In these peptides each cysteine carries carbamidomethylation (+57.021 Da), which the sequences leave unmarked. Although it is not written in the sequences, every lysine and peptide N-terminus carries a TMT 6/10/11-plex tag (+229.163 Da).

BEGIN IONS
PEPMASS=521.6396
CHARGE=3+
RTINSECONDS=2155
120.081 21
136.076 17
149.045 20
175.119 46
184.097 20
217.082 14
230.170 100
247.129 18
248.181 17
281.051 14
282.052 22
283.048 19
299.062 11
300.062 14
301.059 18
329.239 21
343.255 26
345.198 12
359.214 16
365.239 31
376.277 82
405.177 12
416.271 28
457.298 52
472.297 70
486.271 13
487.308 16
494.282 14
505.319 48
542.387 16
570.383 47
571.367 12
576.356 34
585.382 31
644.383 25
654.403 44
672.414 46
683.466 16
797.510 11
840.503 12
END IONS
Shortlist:
#1 IEISVSEAEK, 99%
Explained intensity: 46% | Bonds covered: 7 of 9 | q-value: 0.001
Ions assigned:
y1+: 376.277
y2+: 505.319
y3+: 576.356
b1+: 343.255
b2+: 472.297
b3+: 585.382
b4+: 672.414
y2-H2O+: 487.308
b4-H2O+: 654.403
b6-H2O+: 840.503
tag ion: 230.170

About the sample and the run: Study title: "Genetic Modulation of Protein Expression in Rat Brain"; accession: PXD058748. Derived from Rattus norvegicus. Sample details: material: whole brain. Protease used: trypsin. Which instrument and fragmentation? Orbitrap Fusion and HCD.